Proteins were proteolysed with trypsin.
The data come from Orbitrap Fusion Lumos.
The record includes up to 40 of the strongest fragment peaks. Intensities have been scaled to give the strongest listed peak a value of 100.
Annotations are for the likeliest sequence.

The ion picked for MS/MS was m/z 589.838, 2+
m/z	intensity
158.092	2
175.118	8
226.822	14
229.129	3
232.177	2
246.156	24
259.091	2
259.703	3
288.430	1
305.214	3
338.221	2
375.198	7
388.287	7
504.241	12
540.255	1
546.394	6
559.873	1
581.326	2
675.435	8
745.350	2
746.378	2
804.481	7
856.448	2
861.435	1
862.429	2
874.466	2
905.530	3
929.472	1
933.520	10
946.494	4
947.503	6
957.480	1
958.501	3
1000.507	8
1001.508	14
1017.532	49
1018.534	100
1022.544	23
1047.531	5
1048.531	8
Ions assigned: 175.118 y1 +R, 246.156 y2 +A, 375.198 y3 +E, 504.241 y4 +E, 546.394 b2 +K[TMTpro]L, 675.435 b3 +E, 804.481 b4 +E, 933.520 b5 +E, 158.092 y1-NH3, 229.129 y2-NH3, 905.530 a5, 581.326 prec-NH3(2+), 305.214 tag ion
Top candidate: K[TMTpro]LEEEAR [moderate] / [TMTpro]-KLEEEAR [very low]
The doubt is over which residue is modified.
Precursor neutral mass: 1177.661 Da